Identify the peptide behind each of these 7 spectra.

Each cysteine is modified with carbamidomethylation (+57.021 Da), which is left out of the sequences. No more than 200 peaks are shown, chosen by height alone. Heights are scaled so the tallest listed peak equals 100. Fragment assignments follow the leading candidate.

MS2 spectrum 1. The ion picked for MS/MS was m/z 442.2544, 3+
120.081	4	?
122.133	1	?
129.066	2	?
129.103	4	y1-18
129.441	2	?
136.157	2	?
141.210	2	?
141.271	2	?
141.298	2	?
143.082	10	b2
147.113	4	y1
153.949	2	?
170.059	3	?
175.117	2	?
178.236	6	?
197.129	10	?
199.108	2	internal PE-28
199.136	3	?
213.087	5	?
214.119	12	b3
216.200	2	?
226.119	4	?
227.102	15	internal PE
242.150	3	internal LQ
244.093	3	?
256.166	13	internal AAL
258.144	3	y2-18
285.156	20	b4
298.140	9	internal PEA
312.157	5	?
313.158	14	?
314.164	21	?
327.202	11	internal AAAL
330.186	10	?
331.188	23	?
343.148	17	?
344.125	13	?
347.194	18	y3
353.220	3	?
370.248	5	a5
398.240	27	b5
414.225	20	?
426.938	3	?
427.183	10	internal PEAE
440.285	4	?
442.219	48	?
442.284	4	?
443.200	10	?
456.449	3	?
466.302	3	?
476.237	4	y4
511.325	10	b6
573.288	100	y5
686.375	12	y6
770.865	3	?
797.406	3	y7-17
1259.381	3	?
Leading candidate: AAAALLQIPEAEK (0.99)

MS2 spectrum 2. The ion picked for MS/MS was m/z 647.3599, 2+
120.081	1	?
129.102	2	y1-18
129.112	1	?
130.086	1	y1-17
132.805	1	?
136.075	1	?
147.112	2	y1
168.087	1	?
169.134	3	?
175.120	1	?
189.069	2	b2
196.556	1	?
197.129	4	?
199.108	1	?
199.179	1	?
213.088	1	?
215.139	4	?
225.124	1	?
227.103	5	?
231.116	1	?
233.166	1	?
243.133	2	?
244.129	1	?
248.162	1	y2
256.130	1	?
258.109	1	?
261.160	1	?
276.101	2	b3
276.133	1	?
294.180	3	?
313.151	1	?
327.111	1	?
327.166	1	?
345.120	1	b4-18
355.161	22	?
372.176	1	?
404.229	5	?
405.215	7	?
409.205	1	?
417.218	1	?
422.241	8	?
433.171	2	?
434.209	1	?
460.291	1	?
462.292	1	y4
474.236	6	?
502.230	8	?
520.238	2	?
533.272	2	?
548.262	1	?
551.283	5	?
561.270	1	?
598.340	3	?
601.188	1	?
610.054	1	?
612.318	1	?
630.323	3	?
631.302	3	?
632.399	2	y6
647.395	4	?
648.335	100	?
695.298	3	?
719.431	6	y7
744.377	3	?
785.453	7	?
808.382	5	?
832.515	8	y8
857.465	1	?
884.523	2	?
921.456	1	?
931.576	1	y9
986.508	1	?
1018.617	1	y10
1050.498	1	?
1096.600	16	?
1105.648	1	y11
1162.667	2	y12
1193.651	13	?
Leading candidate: MGSSVLSGITLTK (0.90)

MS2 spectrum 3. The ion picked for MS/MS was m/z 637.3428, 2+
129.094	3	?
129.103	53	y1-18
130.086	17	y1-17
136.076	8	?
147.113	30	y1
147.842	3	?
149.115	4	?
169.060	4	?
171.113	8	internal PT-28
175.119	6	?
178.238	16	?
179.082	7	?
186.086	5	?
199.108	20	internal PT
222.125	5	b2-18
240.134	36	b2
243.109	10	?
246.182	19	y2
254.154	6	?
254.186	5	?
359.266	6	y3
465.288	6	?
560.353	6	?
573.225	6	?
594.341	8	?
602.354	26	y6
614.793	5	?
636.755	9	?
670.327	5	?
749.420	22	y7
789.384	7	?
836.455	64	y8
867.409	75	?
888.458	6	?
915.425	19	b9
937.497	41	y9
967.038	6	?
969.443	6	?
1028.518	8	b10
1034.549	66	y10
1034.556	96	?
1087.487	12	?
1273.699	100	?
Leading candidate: [Gln->pyro-Glu]-QKPTSFGGEIVK (0.99)

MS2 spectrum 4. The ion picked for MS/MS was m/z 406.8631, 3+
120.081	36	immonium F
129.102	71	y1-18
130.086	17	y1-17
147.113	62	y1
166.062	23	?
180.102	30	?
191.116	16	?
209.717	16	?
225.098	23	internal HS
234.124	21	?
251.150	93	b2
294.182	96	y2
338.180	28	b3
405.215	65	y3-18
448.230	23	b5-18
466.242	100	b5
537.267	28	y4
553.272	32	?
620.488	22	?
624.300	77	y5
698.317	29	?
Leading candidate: LHSAGESNEFK (0.99)

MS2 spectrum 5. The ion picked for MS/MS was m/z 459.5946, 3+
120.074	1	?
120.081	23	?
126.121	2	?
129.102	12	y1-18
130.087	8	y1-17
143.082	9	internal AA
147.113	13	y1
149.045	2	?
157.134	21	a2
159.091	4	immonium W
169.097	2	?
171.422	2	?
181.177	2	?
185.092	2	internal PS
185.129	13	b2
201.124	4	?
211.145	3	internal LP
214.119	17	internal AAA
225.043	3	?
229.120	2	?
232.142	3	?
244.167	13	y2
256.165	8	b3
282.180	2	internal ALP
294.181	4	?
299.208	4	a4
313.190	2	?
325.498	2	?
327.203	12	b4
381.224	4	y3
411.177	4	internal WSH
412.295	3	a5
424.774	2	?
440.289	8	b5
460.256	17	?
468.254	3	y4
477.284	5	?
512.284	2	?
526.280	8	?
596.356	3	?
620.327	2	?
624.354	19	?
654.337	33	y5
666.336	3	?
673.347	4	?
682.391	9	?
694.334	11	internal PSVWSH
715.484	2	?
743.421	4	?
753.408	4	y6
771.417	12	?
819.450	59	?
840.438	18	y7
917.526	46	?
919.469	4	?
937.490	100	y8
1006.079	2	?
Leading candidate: LAAALPSVWSHPK (0.99)

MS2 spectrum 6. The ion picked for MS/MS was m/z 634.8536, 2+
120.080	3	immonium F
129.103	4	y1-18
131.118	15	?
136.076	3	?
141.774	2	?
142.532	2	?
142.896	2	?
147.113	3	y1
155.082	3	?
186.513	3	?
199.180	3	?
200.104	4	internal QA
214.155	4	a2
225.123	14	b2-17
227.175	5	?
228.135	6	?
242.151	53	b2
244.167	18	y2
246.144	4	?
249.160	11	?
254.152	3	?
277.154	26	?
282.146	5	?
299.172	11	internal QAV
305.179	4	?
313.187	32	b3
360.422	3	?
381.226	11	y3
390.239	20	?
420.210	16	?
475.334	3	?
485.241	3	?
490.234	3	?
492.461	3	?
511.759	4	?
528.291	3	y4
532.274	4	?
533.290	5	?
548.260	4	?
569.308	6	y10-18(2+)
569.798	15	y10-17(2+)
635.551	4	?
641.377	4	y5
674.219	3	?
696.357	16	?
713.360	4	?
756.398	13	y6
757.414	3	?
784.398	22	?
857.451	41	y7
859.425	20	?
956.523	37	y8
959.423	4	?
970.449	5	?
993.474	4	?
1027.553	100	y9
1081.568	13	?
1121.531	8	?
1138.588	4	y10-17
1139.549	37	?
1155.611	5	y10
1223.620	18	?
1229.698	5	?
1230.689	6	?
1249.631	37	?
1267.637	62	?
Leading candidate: IQAVTDIFHPK (0.99)

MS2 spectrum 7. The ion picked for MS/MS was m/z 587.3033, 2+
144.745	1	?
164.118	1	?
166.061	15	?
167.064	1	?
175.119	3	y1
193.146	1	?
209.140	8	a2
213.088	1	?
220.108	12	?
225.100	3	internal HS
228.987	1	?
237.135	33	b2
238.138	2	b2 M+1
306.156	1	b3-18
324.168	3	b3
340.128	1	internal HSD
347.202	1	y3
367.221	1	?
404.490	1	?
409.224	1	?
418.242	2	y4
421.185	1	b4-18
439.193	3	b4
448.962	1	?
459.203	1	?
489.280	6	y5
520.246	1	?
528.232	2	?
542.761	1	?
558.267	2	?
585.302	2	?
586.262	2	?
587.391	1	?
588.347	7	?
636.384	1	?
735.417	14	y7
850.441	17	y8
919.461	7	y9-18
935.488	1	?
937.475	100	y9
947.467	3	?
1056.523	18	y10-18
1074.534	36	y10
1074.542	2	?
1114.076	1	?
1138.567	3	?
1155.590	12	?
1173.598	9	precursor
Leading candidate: VHSDFVAAATR (0.99)

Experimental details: Species listed for the study: Spodoptera frugiperda and Trichoplusia ni. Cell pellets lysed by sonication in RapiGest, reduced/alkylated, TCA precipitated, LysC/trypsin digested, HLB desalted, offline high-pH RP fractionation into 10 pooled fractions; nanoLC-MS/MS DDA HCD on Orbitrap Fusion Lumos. Digestion protease: trypsin. Note that fragments of known charge are reported as if singly charged.